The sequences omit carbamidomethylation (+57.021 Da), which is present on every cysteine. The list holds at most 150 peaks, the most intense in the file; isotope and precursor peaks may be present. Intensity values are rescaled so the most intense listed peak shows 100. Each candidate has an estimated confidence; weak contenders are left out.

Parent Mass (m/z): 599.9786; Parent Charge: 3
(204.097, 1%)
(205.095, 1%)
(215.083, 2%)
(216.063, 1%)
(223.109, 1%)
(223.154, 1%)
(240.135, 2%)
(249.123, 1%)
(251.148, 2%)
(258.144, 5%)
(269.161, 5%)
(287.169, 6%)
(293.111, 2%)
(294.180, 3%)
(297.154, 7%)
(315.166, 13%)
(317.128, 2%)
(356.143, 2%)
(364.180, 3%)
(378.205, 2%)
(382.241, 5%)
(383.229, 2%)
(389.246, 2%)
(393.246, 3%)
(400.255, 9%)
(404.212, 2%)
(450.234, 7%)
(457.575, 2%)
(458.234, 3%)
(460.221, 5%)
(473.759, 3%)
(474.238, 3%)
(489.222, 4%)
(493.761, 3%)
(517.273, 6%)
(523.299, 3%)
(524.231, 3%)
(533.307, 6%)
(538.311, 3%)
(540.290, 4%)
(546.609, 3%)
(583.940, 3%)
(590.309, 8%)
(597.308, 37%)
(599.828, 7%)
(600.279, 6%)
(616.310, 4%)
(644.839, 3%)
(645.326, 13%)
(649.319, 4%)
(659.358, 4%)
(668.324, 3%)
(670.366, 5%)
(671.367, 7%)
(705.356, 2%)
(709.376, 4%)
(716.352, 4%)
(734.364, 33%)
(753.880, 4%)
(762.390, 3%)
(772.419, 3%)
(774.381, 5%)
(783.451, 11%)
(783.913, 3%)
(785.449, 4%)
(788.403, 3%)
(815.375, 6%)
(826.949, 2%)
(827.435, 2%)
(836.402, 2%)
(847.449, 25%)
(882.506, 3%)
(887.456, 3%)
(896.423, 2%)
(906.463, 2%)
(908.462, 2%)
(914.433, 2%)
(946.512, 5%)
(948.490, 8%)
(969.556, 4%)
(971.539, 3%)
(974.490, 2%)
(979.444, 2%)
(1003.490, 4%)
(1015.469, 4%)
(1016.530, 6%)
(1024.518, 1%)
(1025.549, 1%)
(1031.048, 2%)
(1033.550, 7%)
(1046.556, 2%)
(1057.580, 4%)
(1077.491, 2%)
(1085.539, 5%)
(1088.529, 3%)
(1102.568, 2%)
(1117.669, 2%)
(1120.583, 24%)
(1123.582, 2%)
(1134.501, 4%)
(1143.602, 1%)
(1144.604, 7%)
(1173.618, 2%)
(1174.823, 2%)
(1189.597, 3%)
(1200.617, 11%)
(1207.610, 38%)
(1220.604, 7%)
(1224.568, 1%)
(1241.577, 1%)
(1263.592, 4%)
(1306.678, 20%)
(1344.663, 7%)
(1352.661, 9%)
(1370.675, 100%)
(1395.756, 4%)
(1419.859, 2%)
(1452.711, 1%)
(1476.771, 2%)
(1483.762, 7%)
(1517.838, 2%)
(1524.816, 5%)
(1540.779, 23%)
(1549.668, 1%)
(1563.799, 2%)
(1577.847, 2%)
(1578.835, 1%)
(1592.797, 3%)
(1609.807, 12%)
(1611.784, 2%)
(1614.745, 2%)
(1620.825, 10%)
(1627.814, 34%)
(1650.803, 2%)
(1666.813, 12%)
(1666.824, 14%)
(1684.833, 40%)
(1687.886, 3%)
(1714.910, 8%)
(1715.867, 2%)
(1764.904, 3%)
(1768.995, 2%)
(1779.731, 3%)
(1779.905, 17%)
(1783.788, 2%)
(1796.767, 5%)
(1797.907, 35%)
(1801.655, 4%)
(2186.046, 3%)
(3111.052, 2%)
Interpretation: LGSGIYSSSVLHGM[Oxidation]VFK - 99%
Mods: oxidation on M14; Monoisotopic mass: 1796.9131 Da; Share of listed intensity explained: 59%; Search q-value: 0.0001; Neutral mass: 1796.914 Da; Residues whose order the peaks leave open: F16-K17
Peak annotations:
1370.675	y12
1684.833	y16
1207.610	y11
597.308	y5
1797.907	precursor
1627.814	y15
734.364	y6
847.449	y7
1120.583	y10
1540.779	y14
1306.678	y12-CH4SO
1666.824	y16-H2O
315.166	b4
1609.807	y15-H2O
783.451	y7-CH4SO
1620.825	y16-CH4SO
1352.661	y12-H2O
297.154	b4-H2O
1033.550	y9
1483.762	y13
287.169	a4
1016.530	y9-NH3
533.307	y5-CH4SO
517.273	y9++
670.366	y6-CH4SO
946.512	y8
258.144	b3
540.290	y4
969.556	y9-CH4SO
1189.597	y11-H2O
294.180	y2
473.759	y8++
762.390	y14-NH3++
393.246	y3
1102.568	y10-H2O
251.148	int LH
1046.556	b11-H2O
240.135	b3-H2O
223.154	int LH-CO

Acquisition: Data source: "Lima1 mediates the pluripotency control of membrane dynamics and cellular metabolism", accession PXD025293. Derived from Mus musculus. Conditions of this sample: treatment: proximity-dependent biotinylation of Lima1 interactors; extract: anti-biotin antibody enrichment of biotinylated peptides. Protease used: trypsin. Source instrument: timsTOF Pro. Fragments with a clear isotope pattern were recalculated as singly charged ions.